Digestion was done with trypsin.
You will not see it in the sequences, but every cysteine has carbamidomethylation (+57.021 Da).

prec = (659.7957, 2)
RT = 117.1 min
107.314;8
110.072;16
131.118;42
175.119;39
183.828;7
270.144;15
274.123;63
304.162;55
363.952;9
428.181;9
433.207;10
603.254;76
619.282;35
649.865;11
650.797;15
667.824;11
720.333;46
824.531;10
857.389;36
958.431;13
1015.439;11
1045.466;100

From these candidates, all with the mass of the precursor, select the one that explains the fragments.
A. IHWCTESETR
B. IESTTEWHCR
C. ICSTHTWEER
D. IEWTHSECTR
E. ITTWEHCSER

Candidate C. Matches (b and y ions) = 2 for A, 2 for B, 11 for C, 2 for D and 4 for E.

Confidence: near certain, 99%
Identified fragments: 175.119: y1 | 304.162: y2 | 433.207: y3 | 619.282: y4 | 720.333: y5 | 857.389: y6 | 958.431: y7 | 1045.466: y8 | 603.254: y9^2+ | 274.123: b2 | 1015.439: b8 | 650.797: precursor-H2O^2+ | 110.072: imm. H